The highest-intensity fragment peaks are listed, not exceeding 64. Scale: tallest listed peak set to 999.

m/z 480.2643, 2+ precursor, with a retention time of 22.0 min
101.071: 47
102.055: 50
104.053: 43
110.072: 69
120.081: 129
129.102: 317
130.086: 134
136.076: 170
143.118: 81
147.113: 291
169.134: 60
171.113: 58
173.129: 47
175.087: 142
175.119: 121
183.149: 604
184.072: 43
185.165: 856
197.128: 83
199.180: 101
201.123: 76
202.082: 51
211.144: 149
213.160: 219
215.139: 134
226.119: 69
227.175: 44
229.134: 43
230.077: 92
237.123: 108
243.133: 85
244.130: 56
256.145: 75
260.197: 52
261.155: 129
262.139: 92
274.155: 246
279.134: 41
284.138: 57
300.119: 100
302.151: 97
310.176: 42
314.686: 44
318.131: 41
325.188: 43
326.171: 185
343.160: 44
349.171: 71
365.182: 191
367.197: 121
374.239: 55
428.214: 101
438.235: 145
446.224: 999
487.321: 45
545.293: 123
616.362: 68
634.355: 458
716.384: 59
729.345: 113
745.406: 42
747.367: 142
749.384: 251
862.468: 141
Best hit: PLDPVAGYK (confidence 0.99)
Formula: C45H70N10O13 | Intensity explained: 34% | Bonds covered: 7 of 8 | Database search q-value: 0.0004 | Protein match: Alpha-2-HS-glycoprotein (AHSG, P12763)
Annotated peaks: {"147.113": "y1+", "310.176": "y2+", "367.197": "y3+", "438.235": "y4+", "634.355": "y6+", "749.384": "y7+", "862.468": "y8+", "211.144": "b2+", "326.171": "b3+", "129.102": "y1-H2O+", "130.086": "y1-NH3+", "183.149": "a2+", "325.188": "int. PVAG", "136.076": "immonium Y"}

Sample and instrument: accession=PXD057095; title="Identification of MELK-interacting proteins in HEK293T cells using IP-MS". The sample derives from Homo sapiens. Proteolysis: trypsin. The measurements used Q Exactive HF as the mass spectrometer and HCD for fragmentation.